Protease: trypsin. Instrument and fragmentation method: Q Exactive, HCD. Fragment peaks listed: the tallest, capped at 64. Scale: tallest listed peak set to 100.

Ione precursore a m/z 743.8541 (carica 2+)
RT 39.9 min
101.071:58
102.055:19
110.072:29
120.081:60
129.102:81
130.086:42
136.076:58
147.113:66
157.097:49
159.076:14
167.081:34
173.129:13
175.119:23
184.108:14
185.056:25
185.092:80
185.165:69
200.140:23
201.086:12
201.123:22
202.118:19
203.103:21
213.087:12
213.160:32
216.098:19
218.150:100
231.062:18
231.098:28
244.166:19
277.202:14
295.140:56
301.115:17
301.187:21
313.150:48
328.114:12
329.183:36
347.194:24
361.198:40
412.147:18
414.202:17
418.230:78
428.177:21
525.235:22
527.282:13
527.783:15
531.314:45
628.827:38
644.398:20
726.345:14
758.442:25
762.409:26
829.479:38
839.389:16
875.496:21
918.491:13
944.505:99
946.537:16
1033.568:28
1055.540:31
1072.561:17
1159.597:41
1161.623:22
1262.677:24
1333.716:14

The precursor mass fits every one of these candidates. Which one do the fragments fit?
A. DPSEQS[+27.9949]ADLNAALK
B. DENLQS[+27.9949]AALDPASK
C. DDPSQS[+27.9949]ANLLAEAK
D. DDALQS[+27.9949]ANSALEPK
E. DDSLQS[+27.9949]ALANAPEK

C, sequence DDPSQS[+27.9949]ANLLAEAK. Matched fragment ions of the b and y series: 2 for A, 1 for B, 14 for C, 4 for D and 3 for E.

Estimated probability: 0.90
Peak identities: 218.150 = y2, 944.505 = y9, 129.102 = y1-18, 418.230 = y4, 147.113 = y1, 101.071 = imm(Q), 295.140 = PSQ-18 internal, 313.150 = PSQ internal, 531.314 = y5, 130.086 = y1-17, 1159.597 = y11, 628.827 = y12^2, 829.479 = y8, 329.183 = y3-18, 1055.540 = y10-17, 758.442 = y7, 347.194 = y3, 200.140 = y2-18, 201.123 = y2-17, 428.177 = DPSQ internal, 644.398 = y6, 102.055 = imm(E), 231.062 = b2, 301.115 = S[+27.9949]AN internal, 1072.561 = y10, 414.202 = S[+27.9949]ANL internal, 527.783 = y10-18^2, 328.114 = b3